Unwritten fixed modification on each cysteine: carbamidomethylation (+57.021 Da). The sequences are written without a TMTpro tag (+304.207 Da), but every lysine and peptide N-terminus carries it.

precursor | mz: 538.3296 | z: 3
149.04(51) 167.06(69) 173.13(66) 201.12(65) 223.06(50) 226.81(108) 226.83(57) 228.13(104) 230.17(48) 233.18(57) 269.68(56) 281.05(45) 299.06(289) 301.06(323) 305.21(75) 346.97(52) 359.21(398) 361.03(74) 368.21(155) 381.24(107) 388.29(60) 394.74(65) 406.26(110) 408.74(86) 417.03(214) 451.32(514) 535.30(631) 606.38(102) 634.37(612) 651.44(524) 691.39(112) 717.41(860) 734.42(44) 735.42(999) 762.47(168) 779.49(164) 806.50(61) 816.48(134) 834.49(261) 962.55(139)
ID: TEVTVQLSK - 99%
Modifications: only the fixed ones
Precursor mass error: -1.4 ppm
Intensity explained: 71%
Bond coverage: 8 of 8
Measured neutral mass: 1611.967 Da
Explained peaks: 173.13 -> VT-CO internal | 201.12 -> VT internal | 228.13 -> VQ internal | 269.68 -> y2^2 | 305.21 -> tag ion | 381.24 -> y4-H2O^2 | 406.26 -> b1 | 451.32 -> y1 | 535.30 -> b2 | 606.38 -> a3 | 634.37 -> b3 | 651.44 -> y3 | 717.41 -> b4-H2O | 735.42 -> b4 | 762.47 -> y4-NH3 | 779.49 -> y4 | 806.50 -> a5 | 816.48 -> b5-H2O | 834.49 -> b5 | 962.55 -> b6

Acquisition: The enzyme used for digestion was trypsin. The measurements were made on Orbitrap Fusion Lumos.